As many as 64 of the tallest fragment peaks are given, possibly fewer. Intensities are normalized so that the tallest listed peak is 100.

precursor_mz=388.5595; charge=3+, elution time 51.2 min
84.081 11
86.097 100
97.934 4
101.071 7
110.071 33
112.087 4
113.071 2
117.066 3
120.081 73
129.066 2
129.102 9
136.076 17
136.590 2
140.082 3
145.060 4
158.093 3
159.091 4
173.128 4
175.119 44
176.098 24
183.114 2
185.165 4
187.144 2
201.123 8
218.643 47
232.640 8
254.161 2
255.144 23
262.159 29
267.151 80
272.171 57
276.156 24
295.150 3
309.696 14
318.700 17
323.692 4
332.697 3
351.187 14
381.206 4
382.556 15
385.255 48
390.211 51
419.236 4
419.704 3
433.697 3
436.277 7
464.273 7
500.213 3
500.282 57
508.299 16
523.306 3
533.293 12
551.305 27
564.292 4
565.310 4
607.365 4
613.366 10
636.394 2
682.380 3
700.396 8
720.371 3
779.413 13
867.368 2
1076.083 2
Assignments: 175.119 [y(1) +R], 272.171 [y(2) +P], 136.590 [y(2)++], 385.255 [y(3) +I], 500.282 [y(4) +D], 613.366 [y(5) +L], 700.396 [y(6) +S], 351.187 [b(2) +[Carbamidomethyl]-RH], 176.098 [b(2)++], 464.273 [b(3) +I], 232.640 [b(3)++], 551.305 [b(4) +S], 276.156 [b(4)++], 332.697 [b(5)++ +L], 779.413 [b(6) +D], 390.211 [b(6)++], 158.093 [y(1)-NH3], 254.161 [y(2)-H2O], 255.144 [y(2)-NH3], 533.293 [b(4)-H2O], 267.151 [b(4)-H2O++], 323.692 [b(5)-H2O++], 381.206 [b(6)-H2O++], 436.277 [a(3)], 523.306 [a(4)], 382.556 [precursor-H2O+++], 173.128 [int(IS-CO)], 183.114 [int(IS-H2O)], 201.123 [int(IS)], 86.097 [Imm-L/I], 110.071 [Imm-H], 112.087 [Imm-R-NH3]
Best candidate: [Carbamidomethyl]-RHISLDIPR
Estimated probability: 0.35
Also possible: RH[Carbamidomethyl]ISLDIPR (confidence 0.35); another sequence or form (confidence 0.30)

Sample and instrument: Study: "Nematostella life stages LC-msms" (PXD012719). The sample was obtained from Nematostella vectensis. Proteins were proteolysed with trypsin. Fragmentation by HCD; spectra measured on Q Exactive.